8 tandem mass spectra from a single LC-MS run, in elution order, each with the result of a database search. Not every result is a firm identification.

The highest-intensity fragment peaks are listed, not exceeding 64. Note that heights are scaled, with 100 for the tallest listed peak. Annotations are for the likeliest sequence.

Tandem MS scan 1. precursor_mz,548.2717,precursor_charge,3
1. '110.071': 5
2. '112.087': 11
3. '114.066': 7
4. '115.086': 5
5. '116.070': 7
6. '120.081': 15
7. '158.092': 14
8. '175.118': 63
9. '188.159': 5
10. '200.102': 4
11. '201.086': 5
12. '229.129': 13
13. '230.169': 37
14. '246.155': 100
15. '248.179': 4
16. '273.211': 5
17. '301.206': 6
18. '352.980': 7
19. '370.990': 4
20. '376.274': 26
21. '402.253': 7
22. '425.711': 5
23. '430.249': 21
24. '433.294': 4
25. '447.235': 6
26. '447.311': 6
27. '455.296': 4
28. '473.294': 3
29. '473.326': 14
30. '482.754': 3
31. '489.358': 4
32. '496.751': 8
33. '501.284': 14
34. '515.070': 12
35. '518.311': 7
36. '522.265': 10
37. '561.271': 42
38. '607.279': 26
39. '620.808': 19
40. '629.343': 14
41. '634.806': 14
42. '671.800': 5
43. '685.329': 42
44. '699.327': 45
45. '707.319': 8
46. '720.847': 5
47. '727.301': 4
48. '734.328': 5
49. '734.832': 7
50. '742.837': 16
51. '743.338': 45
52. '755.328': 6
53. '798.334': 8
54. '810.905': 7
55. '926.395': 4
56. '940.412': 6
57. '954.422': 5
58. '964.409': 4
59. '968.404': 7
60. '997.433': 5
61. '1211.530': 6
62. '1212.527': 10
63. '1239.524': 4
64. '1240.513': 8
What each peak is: 112.087 is imm(R-NH3) | 120.081 is imm(F) | 158.092 is y1-NH3 | 175.118 is y1 | 229.129 is y2-NH3 | 230.169 is cleaved tag | 246.155 is y2 | 273.211 is a1 | 301.206 is b1 | 402.253 is a2 | 430.249 is b2 | 473.294 is a3 | 501.284 is b3 | 522.265 is y4 | 607.279 is y11 2+ | 629.343 is b4 | 671.800 is y12 2+ | 727.301 is y6-NH3 | 798.334 is y7-NH3 | 926.395 is y8-NH3 | 997.433 is y9-NH3
Call: [+229.1629]-AEAQAQAAEFEAR and a sodium ion in place of a proton (+21.982 Da), position not fixed by the fragments
Confidence: fairly high, 90%
Close rivals: none in contention

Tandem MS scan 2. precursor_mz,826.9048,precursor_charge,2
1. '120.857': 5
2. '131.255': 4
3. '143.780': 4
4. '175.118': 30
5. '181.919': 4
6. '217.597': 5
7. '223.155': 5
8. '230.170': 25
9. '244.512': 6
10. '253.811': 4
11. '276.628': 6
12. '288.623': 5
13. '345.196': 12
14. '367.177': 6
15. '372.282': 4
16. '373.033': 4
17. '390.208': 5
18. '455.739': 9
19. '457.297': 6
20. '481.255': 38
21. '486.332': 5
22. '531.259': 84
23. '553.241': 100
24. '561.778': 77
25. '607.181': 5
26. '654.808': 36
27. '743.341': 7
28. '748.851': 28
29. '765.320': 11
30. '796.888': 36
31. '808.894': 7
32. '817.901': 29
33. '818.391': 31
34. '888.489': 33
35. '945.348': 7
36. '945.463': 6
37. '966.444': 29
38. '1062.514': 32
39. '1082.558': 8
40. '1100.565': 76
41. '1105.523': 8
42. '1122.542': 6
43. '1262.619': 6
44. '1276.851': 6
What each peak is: 175.118 is y1 | 230.170 is cleaved tag | 345.196 is b1 | 390.208 is y3 | 553.241 is b3 | 654.808 is y12 2+ | 765.320 is b5 | 817.901 is p-H2O 2+ | 818.391 is p-NH3 2+ | 888.489 is y8 | 1082.558 is y10-H2O | 1100.565 is y10
Call: [+229.1629]-DADPDNTGLLSQR plus a sodium ion in place of a proton (+21.982 Da), site not determined
Confidence: very low, 35%
Close rivals: anything else [medium, 65%]

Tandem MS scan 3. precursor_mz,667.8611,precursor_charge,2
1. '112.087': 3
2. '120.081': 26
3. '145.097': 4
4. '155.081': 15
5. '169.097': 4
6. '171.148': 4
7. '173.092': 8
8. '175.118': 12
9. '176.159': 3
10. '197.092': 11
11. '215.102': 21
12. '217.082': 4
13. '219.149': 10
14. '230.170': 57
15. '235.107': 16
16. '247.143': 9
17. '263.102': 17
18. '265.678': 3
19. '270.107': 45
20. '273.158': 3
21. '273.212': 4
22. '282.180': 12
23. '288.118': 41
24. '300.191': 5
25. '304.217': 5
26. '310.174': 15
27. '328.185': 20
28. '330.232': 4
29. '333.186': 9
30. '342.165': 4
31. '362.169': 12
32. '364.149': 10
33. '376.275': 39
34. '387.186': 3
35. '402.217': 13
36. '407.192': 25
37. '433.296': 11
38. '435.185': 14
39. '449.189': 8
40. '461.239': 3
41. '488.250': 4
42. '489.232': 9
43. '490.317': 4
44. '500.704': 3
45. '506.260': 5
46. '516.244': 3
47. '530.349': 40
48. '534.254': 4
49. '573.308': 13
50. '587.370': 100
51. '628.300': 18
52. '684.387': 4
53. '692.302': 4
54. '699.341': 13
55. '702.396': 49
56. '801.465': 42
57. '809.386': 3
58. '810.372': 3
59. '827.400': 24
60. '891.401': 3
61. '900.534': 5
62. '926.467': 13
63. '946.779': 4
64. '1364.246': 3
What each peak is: 120.081 is imm(F) | 145.097 is a2 | 155.081 is b2-H2O | 173.092 is b2 | 215.102 is internal VD | 217.082 is internal TD | 219.149 is internal FV-CO | 230.170 is cleaved tag | 235.107 is internal DF-CO | 247.143 is internal FV | 263.102 is internal DF | 270.107 is b3-H2O | 288.118 is b3 | 362.169 is internal DFV | 364.149 is internal TDF | 376.275 is y1 | 407.192 is a4 | 433.296 is y2 | 435.185 is b4 | 461.239 is internal DFVV | 506.260 is a5 | 516.244 is b5-H2O | 530.349 is y3 | 534.254 is b5 | 573.308 is y9-NH3 2+ | 587.370 is y4 | 684.387 is y5-H2O | 702.396 is y5 | 801.465 is y6 | 900.534 is y7
Call: ATDFVVDGPGK[+229.1629]
Confidence: high, 99%
Close rivals: none in contention
Elemental formula: C57[13C]4H96N13[15N]O19 | Matched intensity: 72% | Bonds covered: 9 of 10 | Residues whose order the peaks leave open: A1-T2

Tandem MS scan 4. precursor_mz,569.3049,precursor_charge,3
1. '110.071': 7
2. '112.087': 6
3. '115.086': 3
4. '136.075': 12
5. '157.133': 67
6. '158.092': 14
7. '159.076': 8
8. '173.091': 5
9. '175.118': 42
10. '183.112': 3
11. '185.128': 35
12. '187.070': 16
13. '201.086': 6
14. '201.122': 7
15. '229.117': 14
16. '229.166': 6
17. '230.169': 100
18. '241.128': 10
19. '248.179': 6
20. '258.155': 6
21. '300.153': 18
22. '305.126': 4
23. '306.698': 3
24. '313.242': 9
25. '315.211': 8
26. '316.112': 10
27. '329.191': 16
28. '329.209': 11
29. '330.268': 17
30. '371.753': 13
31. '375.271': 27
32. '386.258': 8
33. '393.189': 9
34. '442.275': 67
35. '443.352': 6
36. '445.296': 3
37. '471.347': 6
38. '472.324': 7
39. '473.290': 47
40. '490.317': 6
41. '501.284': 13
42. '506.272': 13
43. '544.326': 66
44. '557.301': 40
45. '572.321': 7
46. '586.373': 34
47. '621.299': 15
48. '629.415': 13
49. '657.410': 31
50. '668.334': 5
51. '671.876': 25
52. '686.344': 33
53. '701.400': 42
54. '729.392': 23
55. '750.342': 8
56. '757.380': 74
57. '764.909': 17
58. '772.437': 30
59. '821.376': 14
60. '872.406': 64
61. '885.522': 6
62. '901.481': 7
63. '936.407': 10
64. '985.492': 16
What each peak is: 112.087 is imm(R-NH3) | 157.133 is a2 | 158.092 is y1-NH3 | 175.118 is y1 | 185.128 is b2 | 230.169 is cleaved tag | 258.155 is y2-CH4SO | 300.153 is b3 | 305.126 is y2-NH3 | 316.112 is internal DAE | 329.191 is y3-CH4SO | 329.209 is b4 2+ | 393.189 is y3 | 442.275 is y4-CH4SO | 506.272 is y4 | 544.326 is internal ADK[+229.1629] | 557.301 is y5-CH4SO | 586.373 is internal DK[+229.1629]L | 621.299 is y5 | 629.415 is a4 | 657.410 is b4 | 686.344 is y6-CH4SO | 701.400 is internal DK[+229.1629]LD | 750.342 is y6 | 757.380 is y7-CH4SO | 821.376 is y7 | 872.406 is y8-CH4SO | 885.522 is b6 | 936.407 is y8 | 985.492 is y9-CH4SO
Call: LADK[+229.1629]LDAEDLAM[+15.9949]R
Confidence: high, 99%
Close rivals: none in contention
Elemental formula: C69[13C]4H125N18[15N]O25S | Matched intensity: 69% | Bonds covered: 10 of 12 | Residues whose order the peaks leave open: L1-A2, A11-M12

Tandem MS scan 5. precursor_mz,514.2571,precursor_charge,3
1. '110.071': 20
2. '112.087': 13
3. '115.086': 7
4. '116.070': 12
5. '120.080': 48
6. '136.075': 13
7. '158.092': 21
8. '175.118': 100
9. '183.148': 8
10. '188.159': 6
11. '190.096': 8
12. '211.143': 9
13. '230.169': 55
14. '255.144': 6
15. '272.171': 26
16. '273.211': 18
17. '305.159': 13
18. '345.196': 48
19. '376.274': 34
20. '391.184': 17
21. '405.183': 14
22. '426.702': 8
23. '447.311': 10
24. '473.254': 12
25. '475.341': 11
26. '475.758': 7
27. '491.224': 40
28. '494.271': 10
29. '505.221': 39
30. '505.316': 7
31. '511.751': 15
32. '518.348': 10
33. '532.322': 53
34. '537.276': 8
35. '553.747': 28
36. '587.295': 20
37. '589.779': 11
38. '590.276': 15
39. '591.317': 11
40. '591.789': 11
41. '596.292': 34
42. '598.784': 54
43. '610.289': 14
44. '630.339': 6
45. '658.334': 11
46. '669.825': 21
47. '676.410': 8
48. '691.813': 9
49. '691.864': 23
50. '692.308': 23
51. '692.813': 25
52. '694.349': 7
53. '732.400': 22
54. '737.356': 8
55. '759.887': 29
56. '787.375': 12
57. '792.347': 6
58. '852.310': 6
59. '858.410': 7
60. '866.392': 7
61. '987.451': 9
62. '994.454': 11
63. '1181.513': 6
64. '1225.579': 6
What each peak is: 112.087 is imm(R-NH3) | 120.080 is imm(F) | 158.092 is y1-NH3 | 175.118 is y1 | 230.169 is cleaved tag | 305.159 is y2-NH3 | 345.196 is b1 | 473.254 is b2 | 532.322 is y4 | 587.295 is b3 | 589.779 is y10-H2O 2+ | 590.276 is y10-NH3 2+ | 598.784 is y10 2+ | 630.339 is a4 | 658.334 is b4 | 737.356 is y6-NH3 | 787.375 is b5 | 858.410 is b6 | 866.392 is y7-NH3
Call: [+229.1629]-DQNAEAEPLFR plus a sodium ion in place of a proton (+21.982 Da), site not determined
Confidence: fairly high, 90%
Close rivals: none in contention

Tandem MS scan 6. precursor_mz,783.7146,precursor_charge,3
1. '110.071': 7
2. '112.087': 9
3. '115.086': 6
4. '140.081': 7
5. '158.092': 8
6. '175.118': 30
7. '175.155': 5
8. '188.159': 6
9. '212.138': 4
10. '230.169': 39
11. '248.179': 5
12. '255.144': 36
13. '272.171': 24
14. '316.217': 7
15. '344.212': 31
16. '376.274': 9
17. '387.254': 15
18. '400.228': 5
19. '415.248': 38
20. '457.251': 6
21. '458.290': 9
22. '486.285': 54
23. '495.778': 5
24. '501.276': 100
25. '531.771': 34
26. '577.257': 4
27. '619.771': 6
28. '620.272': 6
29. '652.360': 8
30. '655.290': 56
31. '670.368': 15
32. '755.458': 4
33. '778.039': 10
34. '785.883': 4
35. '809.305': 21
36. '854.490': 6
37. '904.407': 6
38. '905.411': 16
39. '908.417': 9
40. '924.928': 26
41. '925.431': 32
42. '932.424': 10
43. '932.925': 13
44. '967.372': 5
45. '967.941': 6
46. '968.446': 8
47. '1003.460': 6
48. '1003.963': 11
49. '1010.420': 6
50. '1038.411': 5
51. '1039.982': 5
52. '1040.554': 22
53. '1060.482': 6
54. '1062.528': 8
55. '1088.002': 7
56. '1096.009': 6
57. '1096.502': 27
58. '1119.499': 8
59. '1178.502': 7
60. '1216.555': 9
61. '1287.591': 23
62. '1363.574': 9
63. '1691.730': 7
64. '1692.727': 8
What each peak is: 112.087 is imm(R-NH3) | 158.092 is y1-NH3 | 175.118 is y1 | 230.169 is cleaved tag | 255.144 is y2-NH3 | 272.171 is y2 | 316.217 is a1 | 344.212 is b1 | 387.254 is a2 | 400.228 is y3 | 415.248 is b2 | 458.290 is a3 | 486.285 is b3 | 501.276 is y4 | 577.257 is internal PSLAAD[+21.9819] | 652.360 is b5-H2O | 670.368 is b5 | 778.039 is p-NH3 3+ | 854.490 is b7 | 932.424 is y18 2+ | 932.925 is y18 2+ M+1 | 967.941 is y19 2+ | 968.446 is y19 2+ M+1 | 1003.460 is y20 2+ | 1003.963 is y20 2+ M+1 | 1062.528 is b9 | 1119.499 is y10 | 1216.555 is y11 | 1287.591 is y12
Call: [+229.1629]-NAAPSLAADAPGPGEYDTQPR, carrying a sodium ion in place of a proton (+21.982 Da) at an undetermined site
Confidence: fairly high, 90%
Close rivals: none in contention

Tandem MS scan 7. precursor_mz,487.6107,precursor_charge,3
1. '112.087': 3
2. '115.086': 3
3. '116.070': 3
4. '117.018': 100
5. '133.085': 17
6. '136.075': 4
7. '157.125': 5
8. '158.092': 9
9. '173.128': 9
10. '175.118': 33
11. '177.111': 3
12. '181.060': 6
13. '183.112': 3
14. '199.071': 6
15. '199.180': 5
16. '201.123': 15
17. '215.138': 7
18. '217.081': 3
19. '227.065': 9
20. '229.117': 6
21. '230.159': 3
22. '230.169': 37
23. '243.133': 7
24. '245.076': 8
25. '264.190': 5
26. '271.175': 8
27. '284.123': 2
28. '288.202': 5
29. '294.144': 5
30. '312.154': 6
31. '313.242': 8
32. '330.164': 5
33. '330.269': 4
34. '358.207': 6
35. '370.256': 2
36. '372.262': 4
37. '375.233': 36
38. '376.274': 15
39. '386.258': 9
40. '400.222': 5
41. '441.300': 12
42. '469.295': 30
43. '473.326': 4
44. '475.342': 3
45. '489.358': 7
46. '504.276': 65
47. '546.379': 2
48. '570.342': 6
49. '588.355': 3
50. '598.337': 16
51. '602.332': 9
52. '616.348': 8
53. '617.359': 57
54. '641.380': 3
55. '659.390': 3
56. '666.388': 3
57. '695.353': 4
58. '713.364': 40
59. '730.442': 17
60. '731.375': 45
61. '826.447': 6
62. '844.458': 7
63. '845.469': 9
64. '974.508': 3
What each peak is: 112.087 is imm(R-NH3) | 158.092 is y1-NH3 | 173.128 is internal SI-CO | 175.118 is y1 | 183.112 is internal SI-H2O | 199.071 is internal ES-H2O | 201.123 is internal SI | 215.138 is internal LE-CO | 217.081 is internal ES | 227.065 is internal ED-H2O | 229.117 is internal DL | 230.169 is cleaved tag | 243.133 is internal LE | 245.076 is internal ED | 271.175 is y2-NH3 | 288.202 is y2 | 312.154 is internal LES-H2O | 330.164 is internal LES | 358.207 is y3-NH3 | 375.233 is y3 | 469.295 is b2-H2O | 504.276 is y4 | 588.355 is a3 | 598.337 is b3-H2O | 602.332 is internal K[+229.1629]ED | 616.348 is b3 | 617.359 is y5 | 666.388 is y9 2+ | 713.364 is b4-H2O | 730.442 is y6 | 731.375 is b4 | 826.447 is b5-H2O | 844.458 is b5 | 845.469 is y7 | 974.508 is y8
Call: EK[+229.1629]EDLLESIR
Confidence: high, 99%
Close rivals: none in contention
Elemental formula: C60[13C]4H110N15[15N]O22 | Matched intensity: 68% | Bonds covered: 9 of 9 | Residues whose order the peaks leave open: none

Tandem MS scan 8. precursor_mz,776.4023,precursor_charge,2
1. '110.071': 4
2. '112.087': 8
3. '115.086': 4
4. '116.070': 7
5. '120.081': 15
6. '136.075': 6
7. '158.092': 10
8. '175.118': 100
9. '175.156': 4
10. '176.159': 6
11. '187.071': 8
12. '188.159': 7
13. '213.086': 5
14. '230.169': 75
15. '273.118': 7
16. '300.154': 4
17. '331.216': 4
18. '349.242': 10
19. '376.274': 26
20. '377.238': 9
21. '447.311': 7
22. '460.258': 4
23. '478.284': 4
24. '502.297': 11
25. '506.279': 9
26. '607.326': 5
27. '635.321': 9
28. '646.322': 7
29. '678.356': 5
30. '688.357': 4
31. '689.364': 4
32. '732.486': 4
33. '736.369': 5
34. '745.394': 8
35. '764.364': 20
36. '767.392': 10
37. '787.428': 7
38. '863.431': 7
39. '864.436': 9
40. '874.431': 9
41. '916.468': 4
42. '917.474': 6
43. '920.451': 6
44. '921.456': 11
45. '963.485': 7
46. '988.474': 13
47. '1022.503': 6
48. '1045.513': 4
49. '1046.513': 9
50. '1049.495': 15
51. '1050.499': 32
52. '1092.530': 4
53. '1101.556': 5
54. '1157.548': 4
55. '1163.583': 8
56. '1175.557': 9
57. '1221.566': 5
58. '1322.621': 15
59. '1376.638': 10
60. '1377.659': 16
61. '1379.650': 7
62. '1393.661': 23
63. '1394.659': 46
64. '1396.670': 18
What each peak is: 112.087 is imm(R-NH3) | 120.081 is imm(F) | 158.092 is y1-NH3 | 175.118 is y1 | 230.169 is cleaved tag | 273.118 is y2-NH3 | 300.154 is internal GEI | 349.242 is a1 | 377.238 is b1 | 478.284 is a2 | 502.297 is y4 | 506.279 is b2 | 607.326 is a3 | 635.321 is b3 | 688.357 is y6 | 689.364 is y6 M+1 | 736.369 is a4 | 764.364 is b4 | 787.428 is y7 | 863.431 is b5 | 864.436 is b5 M+1 | 916.468 is y8 | 917.474 is y8 M+1 | 920.451 is b6 | 921.456 is b6 M+1 | 1045.513 is y9 | 1046.513 is y9 M+1 | 1049.495 is b7 | 1050.499 is b7 M+1
Call: [+229.1629]-FEEEVGEIVDR with an M+1 precursor
Confidence: high, 99%
Close rivals: none in contention
Elemental formula: C65[13C]4H108N15[15N]O24 | Matched intensity: 56% | Bonds covered: 8 of 10 | Residues whose order the peaks leave open: I8-D10

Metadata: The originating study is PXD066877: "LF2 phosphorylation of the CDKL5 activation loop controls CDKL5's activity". Sample from Chlamydomonas reinhardtii. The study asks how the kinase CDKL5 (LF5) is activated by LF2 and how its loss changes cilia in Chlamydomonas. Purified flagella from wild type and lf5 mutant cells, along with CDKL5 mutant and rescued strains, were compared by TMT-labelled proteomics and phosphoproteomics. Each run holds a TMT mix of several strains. Conditions of this sample: method: TMT 6-plex, Q Exactive Plus. Proteolysis was carried out with trypsin. Precursor fragmentation: HCD.